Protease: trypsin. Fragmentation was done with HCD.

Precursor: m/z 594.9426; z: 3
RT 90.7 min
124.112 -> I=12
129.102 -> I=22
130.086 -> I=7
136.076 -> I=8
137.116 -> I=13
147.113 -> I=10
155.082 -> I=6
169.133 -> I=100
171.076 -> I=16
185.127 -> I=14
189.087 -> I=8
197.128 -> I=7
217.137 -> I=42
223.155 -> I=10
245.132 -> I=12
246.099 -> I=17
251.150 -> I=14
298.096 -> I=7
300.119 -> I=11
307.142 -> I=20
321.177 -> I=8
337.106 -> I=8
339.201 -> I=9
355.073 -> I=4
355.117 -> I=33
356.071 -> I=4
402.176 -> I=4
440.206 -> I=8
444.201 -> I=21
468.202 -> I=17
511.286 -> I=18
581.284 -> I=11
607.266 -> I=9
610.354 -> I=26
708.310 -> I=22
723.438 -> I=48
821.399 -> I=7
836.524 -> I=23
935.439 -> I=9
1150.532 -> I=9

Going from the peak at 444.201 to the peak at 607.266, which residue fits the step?
For a gap of 163.065, the match is tyrosine (Y), with residue mass 163.063.

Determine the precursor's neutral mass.
1781.806 Da, which is the difference m/z − 1.00728 multiplied by 3.

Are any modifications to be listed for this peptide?
The answer is yes: carbamidomethylation on C14.

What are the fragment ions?
y1 +K: 147.113
y2 +C[+57.0215]: 307.142
y3 +H: 444.201
y4 +Y: 607.266
y5 +T: 708.310
y6 +I: 821.399
y7 +N: 935.439
y9 +SQ: 1150.532
b2 +LM: 245.132
y1-H2O: 129.102
y1-NH3: 130.086
a2: 217.137
TYH internal: 402.176
immonium Y: 136.076

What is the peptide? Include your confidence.
LMSTEASQNITYHC[+57.0215]K (0.99)

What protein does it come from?
Collagen alpha-1(I) chain (COL1A1, P02452), residues 1357 to 1371.